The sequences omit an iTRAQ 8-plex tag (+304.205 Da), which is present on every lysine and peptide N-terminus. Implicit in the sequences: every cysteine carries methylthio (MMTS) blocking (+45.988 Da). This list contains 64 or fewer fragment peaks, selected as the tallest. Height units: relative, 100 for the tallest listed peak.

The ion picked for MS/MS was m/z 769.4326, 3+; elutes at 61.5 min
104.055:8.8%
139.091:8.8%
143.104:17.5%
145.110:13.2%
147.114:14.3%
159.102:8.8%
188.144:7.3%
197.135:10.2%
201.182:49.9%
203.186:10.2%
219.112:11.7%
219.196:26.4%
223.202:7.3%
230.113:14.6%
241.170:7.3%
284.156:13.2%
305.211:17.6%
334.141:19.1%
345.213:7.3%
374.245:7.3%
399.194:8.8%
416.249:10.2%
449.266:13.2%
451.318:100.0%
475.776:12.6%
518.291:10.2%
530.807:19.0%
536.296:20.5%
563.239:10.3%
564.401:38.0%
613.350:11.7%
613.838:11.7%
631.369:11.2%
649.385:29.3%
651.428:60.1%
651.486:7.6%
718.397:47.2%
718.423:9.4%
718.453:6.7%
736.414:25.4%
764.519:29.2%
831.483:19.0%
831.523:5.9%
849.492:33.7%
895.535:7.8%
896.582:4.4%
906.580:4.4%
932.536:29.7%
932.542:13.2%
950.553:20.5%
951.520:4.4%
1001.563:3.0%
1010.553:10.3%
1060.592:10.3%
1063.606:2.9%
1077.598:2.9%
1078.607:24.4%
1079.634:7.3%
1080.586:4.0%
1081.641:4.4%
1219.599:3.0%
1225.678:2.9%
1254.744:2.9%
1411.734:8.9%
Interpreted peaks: 451.318: y1 | 564.401: y2 | 651.428: y3 | 764.519: y4 | 1081.641: y7 | 449.266: b2 | 536.296: b3 | 649.385: b4 | 736.414: b5 | 849.492: b6 | 950.553: b7 | 1078.607: b8 | 1225.678: b9 | 1411.734: b11 | 374.245: y4-NH3^2 | 1063.606: y7-H2O | 518.291: b3-H2O | 631.369: b4-H2O | 718.397: b5-H2O | 831.483: b6-H2O | 932.536: b7-H2O | 1060.592: b8-H2O | 219.112: int. FA | 230.113: int. TQ | 334.141: int. FAD | 104.055: M immonium | 305.211: cleaved tag
Putative IDs:
* SGSLSLTQFADMISLK, very high
Elemental formula: C88[13C]14H172N24[15N]2O31S | Backbone bonds with an ion: 13 of 15 | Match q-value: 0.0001 | Precursor neutral mass: 2305.276 Da

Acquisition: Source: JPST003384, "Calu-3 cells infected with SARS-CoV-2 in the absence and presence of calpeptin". Sample species: Homo sapiens. Sample details: strain: Calu-3; material: cells. Protease: trypsin. Instrument = TripleTOF 5600.